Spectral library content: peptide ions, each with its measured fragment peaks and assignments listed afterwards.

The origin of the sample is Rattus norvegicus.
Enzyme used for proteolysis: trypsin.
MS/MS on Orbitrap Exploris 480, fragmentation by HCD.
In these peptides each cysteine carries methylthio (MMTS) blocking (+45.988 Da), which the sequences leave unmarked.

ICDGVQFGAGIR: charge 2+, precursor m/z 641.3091
748.4092; 100% <y7> | 1019.5287; 70% <y10> | 1168.5236; 52% <y11> | 620.3521; 48% <y6> | 235.0919; 41% <a2>
904.5020; 37% <y9> | 473.2833; 34% <y5> | 1055.4443; 18% | 200.1393; 18% <int. VQ-28> | 1009.5142; 17%
421.1226; 16% <int. CDGV> | 322.0510; 15% <int. CDG> | 175.1194; 15% <y1> | 731.3813; 14% <y7-17> | 793.3610; 13%
393.1257; 13% | 263.0937; 12% | 185.1646; 12% | 130.0687; 12% | 847.4797; 12% <y8>
940.4160; 11% | 272.1089; 11% | 228.1342; 11% <int. VQ> | 136.0757; 10% | 435.1362; 10% <b4>
345.2219; 9% <y3> | 506.2103; 9% <a5> | 187.0904; 9% | 784.4016; 9% | 378.1165; 7% <b3>
120.0812; 7% <imm F> | 810.4009; 7% | 129.1029; 7% | 1068.5712; 7% | 213.1606; 7%
416.2617; 6% <y4> | 792.4006; 6% | 1002.5093; 6% <y10-17> | 226.1194; 6% | 375.1145; 6%
215.1395; 6% | 110.0718; 5% | 122.0095; 5% | 244.1108; 5% | 1178.5271; 5%
262.1514; 5% | 183.1134; 5% | 365.7026; 5% | 199.1808; 5% | 552.2886; 5%
639.3267; 5% | 343.1618; 5% | 505.2607; 5% | 508.2222; 4% | 157.1340; 4%
1150.5293; 4% | 623.2491; 4% | 147.1129; 4% | 201.1246; 4% | 896.4441; 4%
955.4827; 4% | 664.3591; 4% | 728.4029; 4% | 185.1297; 4% | 824.3888; 4%
730.3960; 4% | 534.2065; 4% <b5> | 376.1879; 4% | 245.0954; 4% | 924.4948; 4%
130.0870; 3% | 244.1631; 3% | 403.1132; 3% | 842.4067; 3% | 637.3359; 3%
825.4069; 3% | 181.0975; 3% | 636.3389; 3% | 265.0308; 3% <int. CD> | 317.1357; 3%
229.0639; 3% | 608.8200; 3% | 1036.5649; 3% | 600.3521; 3% | 444.1898; 3%
857.4807; 3% | 187.0716; 3% | 479.2589; 3% | 489.1828; 2% | 547.2905; 2%
488.1988; 2% | 1069.5516; 2% | 330.1811; 2% | 143.1172; 2% | 211.1085; 2%
276.1353; 2% <int. QF> | 197.1294; 2% | 285.1527; 2% | 380.1910; 2% | 841.4429; 2%
Confidence in the match: almost certain, 99%